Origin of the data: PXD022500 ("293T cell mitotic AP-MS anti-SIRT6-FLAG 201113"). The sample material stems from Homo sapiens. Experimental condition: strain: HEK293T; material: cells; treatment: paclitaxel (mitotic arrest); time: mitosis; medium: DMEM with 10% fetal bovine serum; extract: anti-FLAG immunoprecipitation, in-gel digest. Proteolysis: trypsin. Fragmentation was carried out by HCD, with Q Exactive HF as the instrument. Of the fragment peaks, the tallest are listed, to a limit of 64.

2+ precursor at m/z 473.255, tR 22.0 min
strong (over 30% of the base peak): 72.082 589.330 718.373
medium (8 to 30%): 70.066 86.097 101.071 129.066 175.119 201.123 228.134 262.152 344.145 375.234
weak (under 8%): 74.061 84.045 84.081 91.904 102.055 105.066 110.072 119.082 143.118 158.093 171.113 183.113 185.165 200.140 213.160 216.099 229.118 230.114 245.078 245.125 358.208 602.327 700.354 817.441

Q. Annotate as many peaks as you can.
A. 175.119 -> y1 +R, 262.152 -> y2 +S, 375.234 -> y3 +I, 589.330 -> y5 +DV, 718.373 -> y6 +E, 817.441 -> y7 +V, 129.066 -> b2 +GA, 228.134 -> b3 +V, 158.093 -> y1-NH3, 245.125 -> y2-NH3, 358.208 -> y3-NH3, 101.071 -> a2, 200.140 -> a3, 143.118 -> AV-CO internal, 171.113 -> AV internal, 183.113 -> IS-H2O internal, 185.165 -> VI-CO internal, 201.123 -> IS internal, 213.160 -> VI internal, 229.118 -> VE internal, 245.078 -> ED internal, 344.145 -> VED internal, 72.082 -> Imm-V, 84.045 -> Imm-E-H2O, 86.097 -> Imm-L/I, 102.055 -> Imm-E

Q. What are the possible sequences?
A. GAVEDVISR [near certain, 99%]